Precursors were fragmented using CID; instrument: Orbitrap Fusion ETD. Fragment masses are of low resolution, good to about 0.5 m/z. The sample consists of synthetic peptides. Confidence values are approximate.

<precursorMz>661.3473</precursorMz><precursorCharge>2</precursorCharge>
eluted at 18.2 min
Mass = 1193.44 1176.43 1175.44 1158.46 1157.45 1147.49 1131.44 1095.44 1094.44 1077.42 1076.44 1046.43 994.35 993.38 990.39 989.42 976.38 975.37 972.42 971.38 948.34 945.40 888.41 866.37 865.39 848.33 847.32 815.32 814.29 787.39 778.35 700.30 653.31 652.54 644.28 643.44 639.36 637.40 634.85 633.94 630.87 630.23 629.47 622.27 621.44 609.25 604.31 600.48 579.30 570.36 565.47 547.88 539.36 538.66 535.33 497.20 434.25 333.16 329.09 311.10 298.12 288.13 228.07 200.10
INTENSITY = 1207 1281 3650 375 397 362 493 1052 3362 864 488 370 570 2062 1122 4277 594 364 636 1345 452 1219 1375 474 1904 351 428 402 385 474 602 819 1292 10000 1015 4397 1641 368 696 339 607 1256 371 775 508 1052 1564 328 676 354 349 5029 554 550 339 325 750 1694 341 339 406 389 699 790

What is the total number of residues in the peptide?
Number of residues: 11.

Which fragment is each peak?
333.16: y2 +WK; 434.25: y3 +T; 535.33: y4 +T; 622.27: y5 +S; 778.35: y6 +R; 865.39: y7 +S; 993.38: y8 +Q; 497.20: y8++; 1094.44: y9 +T; 547.88: y9++; 228.07: b2 +NL; 329.09: b3 +T; 700.30: b6 +QSR; 787.39: b7 +S; 888.41: b8 +T; 989.42: b9 +T; 1175.44: b10 +W; 847.32: y7-H2O; 975.37: y8-H2O; 976.38: y8-NH3; 1076.44: y9-H2O; 1077.42: y9-NH3; 311.10: b3-H2O; 971.38: b9-H2O; 1157.45: b10-H2O; 200.10: a2; 1147.49: a10; 604.31: y10++ or y5-H2O; 652.54: prec-H2O++; 866.37: y7 13C; 990.39: b9 13C; 994.35: y8 13C; 1095.44: y9 13C; 1176.43: b10 13C

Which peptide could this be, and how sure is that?
- NLTQSRSTTWK (confidence 99%)